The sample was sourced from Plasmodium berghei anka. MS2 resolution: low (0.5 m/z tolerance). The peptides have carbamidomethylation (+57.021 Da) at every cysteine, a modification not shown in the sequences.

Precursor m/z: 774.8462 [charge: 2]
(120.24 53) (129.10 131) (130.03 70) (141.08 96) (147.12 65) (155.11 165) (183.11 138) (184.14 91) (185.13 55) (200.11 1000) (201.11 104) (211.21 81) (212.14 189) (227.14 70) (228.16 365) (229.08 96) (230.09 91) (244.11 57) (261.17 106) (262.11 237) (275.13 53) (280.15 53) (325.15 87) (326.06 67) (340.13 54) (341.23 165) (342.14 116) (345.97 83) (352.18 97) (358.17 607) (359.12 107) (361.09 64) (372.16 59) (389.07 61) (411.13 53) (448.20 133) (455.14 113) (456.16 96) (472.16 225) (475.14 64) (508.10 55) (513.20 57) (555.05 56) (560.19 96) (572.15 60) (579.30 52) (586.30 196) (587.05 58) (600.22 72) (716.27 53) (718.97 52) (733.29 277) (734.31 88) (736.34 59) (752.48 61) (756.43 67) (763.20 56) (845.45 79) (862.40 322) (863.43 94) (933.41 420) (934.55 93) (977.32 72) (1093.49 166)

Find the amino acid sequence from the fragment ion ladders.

At charge 2+, a precursor m/z of 774.8462 gives a neutral mass of 1547.678 Da.

y ladder, read from the C-terminal end, beginning with water plus a proton (19.018):
y1 147.12: +128.10 = K/Q
y2 261.17: +114.05 = N
y3 358.17: +97.00 = P
y4 472.16: +113.99 = N
y5 586.30: +114.14 = N
y6 733.29: +146.99 = F
y7 862.40: +129.11 = E
y8 933.41: +71.01 = A
y9 1093.49: +160.08 = C(+57.02)
Between the last y ion and the whole peptide (MH+): 455.20 = an unassigned stretch

b series | from N-terminus | start H+ (1.007):
b2 228.16: +227.15 = possibly A + R, or K/Q + V, or L/I + N (order not shown)
b3 342.14: +113.98 = N
b4 456.16: +114.02 = N

Sequence with mass gaps: [227.15]NNCAEFNNPN(K/Q).

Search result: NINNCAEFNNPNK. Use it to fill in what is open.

NI accounts for the 227.15 gap (calc. 227.127).
Its calculated mass is 1547.679 Da, and the precursor gives 1547.678.

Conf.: very strong
Interpreted peaks: y1-H2O at 129.10; y1 at 147.12; a2 at 200.11; b2-NH3 at 211.21; b2 at 228.16; y2-NH3 at 244.11; y2 at 261.17; b3-NH3 at 325.15; y3-H2O at 340.13; y3-NH3 at 341.23; b3 at 342.14; y3 at 358.17; y3 isotope at 359.12; y4-NH3 at 455.14; b4 at 456.16; y4 at 472.16; y5 at 586.30; y6-NH3 at 716.27; y6 at 733.29; y6 isotope at 734.31; y7-NH3 at 845.45; y7 at 862.40; y7 isotope at 863.43; y8 at 933.41; y8 isotope at 934.55; y9 at 1093.49